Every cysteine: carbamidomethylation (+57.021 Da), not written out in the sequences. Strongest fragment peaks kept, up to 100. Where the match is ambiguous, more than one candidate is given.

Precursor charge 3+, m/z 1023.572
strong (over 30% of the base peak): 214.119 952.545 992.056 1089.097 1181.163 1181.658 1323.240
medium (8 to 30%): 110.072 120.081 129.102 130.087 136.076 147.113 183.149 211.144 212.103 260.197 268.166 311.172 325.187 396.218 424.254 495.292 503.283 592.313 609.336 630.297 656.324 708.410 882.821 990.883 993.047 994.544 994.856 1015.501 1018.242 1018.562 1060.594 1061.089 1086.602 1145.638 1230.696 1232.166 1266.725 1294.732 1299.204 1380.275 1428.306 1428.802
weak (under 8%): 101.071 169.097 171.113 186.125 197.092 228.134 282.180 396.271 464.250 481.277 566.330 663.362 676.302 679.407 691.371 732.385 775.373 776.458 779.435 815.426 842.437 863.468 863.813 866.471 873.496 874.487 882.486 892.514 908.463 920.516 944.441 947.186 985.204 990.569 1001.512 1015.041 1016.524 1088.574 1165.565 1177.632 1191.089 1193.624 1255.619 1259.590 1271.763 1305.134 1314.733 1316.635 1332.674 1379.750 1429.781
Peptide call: VNPLGGAVALGHPLGCTGARQVITLLNELK
Conf.: highly likely
Modifications: only the fixed ones; Molecular formula: C135H230N40O39S; Monoisotopic mass: 3067.6965 Da; Backbone bonds with an ion: 13 of 29; Taxon: Homo sapiens; Residues the ladder does not order: V1-N2, G6-A7, P13-L26, N27-E28
Ion assignments: 101.071: Q immonium, 110.072: H immonium, 129.102: y1-H2O+, 130.087: y1-NH3+, 147.113: y1+, 186.125: a2+, 197.092: b2-NH3+, 214.119: b2+, 228.134: internal LGG, 260.197: y2+, 268.166: internal PLG, 311.172: b3+, 325.187: internal NPL, 424.254: b4+, 464.250: b5-NH3+, 481.277: b5+, 495.292: internal PLGGAV, 503.283: y4+, 592.313: b7-NH3+, 609.336: b7+, 691.371: b8-NH3+, 708.410: b8+, 779.435: b9+, 892.514: b10+, 992.056: y18++, 1060.594: y19++, 1061.089: y19++ isotope, 1086.602: b12+, 1089.097: y20++, 1145.638: y21++, 1181.163: y22++, 1181.658: y22++ isotope, 1230.696: y23++, 1294.732: y25++, 1314.733: y26-NH3++, 1323.240: y26++, 1379.750: y27++, 1428.306: y28++, 1428.802: y28++ isotope

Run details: Sample: Homo sapiens. Sample conditions: method: Q Exactive, LC-MS/MS. The protease here was trypsin. Ion dissociation was performed by HCD.